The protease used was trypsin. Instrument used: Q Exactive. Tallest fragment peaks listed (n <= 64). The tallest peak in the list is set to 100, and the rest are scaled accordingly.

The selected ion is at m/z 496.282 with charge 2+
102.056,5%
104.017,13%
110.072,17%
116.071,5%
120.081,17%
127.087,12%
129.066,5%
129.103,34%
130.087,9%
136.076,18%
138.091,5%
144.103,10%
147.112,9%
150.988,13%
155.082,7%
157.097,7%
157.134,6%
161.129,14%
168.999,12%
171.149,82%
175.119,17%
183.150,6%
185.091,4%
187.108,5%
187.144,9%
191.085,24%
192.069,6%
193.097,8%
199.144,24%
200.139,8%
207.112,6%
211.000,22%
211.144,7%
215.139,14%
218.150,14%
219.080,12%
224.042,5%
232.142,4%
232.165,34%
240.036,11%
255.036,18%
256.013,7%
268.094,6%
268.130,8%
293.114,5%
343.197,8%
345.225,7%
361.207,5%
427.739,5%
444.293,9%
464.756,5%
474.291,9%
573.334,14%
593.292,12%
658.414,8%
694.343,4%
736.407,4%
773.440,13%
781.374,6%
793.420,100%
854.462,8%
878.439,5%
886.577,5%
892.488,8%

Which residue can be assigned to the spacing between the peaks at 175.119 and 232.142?
The residue mass of glycine (G) is 57.021, which matches the gap of 57.023.

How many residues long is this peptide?
9 amino acid residues.

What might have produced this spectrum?
1. VVGYEVLGR (99%)

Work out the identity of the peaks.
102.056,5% imm(E)
104.017,13% unknown
110.072,17% unknown
116.071,5% unknown
120.081,17% unknown
127.087,12% unknown
129.066,5% unknown
129.103,34% unknown
130.087,9% unknown
136.076,18% imm(Y)
138.091,5% unknown
144.103,10% unknown
147.112,9% unknown
150.988,13% unknown
155.082,7% unknown
157.097,7% unknown
157.134,6% unknown
161.129,14% unknown
168.999,12% unknown
171.149,82% a2
175.119,17% y1
183.150,6% unknown
185.091,4% unknown
187.108,5% unknown
187.144,9% unknown
191.085,24% unknown
192.069,6% unknown
193.097,8% unknown
199.144,24% b2
200.139,8% unknown
207.112,6% unknown
211.000,22% unknown
211.144,7% unknown
215.139,14% unknown
218.150,14% unknown
219.080,12% unknown
224.042,5% unknown
232.142,4% y2
232.165,34% unknown
240.036,11% unknown
255.036,18% unknown
256.013,7% unknown
268.094,6% unknown
268.130,8% unknown
293.114,5% unknown
343.197,8% unknown
345.225,7% y3
361.207,5% unknown
427.739,5% unknown
444.293,9% y4
464.756,5% unknown
474.291,9% unknown
573.334,14% y5
593.292,12% unknown
658.414,8% unknown
694.343,4% unknown
736.407,4% unknown
773.440,13% unknown
781.374,6% unknown
793.420,100% y7
854.462,8% unknown
878.439,5% unknown
886.577,5% unknown
892.488,8% y8

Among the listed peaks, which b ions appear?
b2.